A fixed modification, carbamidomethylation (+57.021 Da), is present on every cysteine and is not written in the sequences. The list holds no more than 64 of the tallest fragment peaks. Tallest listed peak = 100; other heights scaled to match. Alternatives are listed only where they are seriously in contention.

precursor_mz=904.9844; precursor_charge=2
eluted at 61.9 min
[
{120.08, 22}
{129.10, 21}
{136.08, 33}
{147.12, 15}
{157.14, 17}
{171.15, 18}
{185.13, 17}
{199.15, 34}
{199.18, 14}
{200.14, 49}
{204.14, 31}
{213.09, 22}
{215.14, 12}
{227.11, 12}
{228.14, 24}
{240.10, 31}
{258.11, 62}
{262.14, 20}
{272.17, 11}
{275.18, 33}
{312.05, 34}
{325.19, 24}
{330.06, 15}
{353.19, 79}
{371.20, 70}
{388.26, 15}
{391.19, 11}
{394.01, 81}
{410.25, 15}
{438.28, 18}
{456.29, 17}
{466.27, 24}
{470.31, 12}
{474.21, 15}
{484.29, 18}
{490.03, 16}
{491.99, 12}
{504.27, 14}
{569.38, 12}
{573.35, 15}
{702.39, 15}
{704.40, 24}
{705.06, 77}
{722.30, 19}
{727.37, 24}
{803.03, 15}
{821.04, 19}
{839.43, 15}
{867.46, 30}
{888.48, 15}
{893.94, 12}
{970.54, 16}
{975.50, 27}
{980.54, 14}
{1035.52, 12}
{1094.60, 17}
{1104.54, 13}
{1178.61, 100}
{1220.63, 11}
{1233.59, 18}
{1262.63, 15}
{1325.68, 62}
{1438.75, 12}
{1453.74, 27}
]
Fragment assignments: no ion series assigned
Proposed sequence: unassigned

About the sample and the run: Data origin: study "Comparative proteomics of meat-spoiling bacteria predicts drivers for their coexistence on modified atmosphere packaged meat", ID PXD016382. Experimental condition: material: bacterial cells; medium: meat simulation medium; time: exponential growth phase. Proteolytic enzyme: trypsin. The instrument was Q Exactive HF-X, and the fragmentation method was HCD.